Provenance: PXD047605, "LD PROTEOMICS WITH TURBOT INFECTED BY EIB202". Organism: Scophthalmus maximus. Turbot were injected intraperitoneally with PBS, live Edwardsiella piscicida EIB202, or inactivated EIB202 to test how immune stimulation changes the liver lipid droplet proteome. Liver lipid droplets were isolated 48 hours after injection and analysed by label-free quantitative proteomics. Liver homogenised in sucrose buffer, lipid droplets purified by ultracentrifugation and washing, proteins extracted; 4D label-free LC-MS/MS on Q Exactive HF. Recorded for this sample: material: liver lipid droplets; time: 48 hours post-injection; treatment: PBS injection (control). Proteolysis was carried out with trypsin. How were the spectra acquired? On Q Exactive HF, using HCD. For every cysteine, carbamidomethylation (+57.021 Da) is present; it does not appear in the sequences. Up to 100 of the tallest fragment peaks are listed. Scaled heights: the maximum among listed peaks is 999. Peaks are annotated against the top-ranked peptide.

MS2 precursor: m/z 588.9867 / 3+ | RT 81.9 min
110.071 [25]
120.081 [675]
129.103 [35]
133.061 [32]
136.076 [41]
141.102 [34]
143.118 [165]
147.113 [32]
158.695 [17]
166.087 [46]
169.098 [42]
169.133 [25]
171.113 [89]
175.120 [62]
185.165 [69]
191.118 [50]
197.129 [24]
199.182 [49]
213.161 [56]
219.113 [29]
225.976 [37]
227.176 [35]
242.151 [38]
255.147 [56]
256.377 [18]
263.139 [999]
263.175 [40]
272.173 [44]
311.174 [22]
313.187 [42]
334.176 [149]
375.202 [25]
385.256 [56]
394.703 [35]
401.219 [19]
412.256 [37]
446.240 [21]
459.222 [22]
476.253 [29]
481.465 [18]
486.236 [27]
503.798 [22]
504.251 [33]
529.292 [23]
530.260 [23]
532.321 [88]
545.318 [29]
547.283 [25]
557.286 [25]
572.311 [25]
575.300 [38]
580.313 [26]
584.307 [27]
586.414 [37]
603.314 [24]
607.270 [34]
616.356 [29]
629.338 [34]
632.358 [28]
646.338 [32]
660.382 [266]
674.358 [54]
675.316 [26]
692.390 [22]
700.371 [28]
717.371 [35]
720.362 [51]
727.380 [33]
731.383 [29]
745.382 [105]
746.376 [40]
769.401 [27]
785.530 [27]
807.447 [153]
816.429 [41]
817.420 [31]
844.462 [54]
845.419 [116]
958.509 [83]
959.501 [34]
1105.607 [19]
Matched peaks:
y_1 +R	175.120
y_2 +P	272.173
y_3 +L	385.256
y_4 +F	532.321
y_6 +AG	660.382
y_7 +F	807.447
b_2 +IV	213.161
b_4 +AQ	412.256
b_6 +DG	584.307
b_7 +F	731.383
b_9 +GG	845.419
b_10 +L	958.509
y_2-NH3	255.147
y_5-NH3	572.311
y_16-H2O^2+	817.420
a_2	185.165
internal FGGL	375.202
imm F	120.081
Rank 1: IVAQDGFGGLFAGFLPR [almost certain, 99%]
PTMs: none; Molecular formula: C84H125N21O21; Error: +1.3 ppm; Matched intensity: 36%; Bonds covered: 11 of 16; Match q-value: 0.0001; Measured neutral mass: 1763.938 Da; Stretches of unproven order: I1-V2, A3-Q4, D5-G6, A12-G13